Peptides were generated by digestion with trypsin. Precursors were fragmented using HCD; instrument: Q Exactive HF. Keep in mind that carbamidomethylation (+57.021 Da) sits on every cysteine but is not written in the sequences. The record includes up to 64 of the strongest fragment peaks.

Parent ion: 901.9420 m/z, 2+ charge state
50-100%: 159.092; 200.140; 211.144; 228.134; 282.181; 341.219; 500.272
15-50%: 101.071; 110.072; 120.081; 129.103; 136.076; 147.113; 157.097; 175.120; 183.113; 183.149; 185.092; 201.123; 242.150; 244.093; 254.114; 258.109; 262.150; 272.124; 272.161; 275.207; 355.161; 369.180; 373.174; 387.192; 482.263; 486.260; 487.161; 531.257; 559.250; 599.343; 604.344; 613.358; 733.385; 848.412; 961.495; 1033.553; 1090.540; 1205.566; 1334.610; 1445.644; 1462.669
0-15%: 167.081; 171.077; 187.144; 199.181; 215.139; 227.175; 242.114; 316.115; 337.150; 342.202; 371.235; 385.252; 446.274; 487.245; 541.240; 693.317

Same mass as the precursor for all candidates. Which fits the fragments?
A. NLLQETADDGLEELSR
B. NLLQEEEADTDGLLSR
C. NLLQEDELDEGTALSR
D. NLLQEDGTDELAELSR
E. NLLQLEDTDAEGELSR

It is C, NLLQEDELDEGTALSR. Ion types: b and y; matched: 7 for A, 7 for B, 13 for C, 8 for D and 6 for E.

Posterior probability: 0.99
Fragment assignments: 101.07: imm Q, 175.12: y1, 200.14: a2, 228.13: b2, 262.15: y2, 272.16: internal ALS, 341.22: b3, 446.27: y4, 604.34: y6, 733.39: y7, 848.41: y8, 961.50: y9, 1090.54: y10, 1205.57: y11, 1334.61: y12, 1445.64: y13-NH3, 1462.67: y13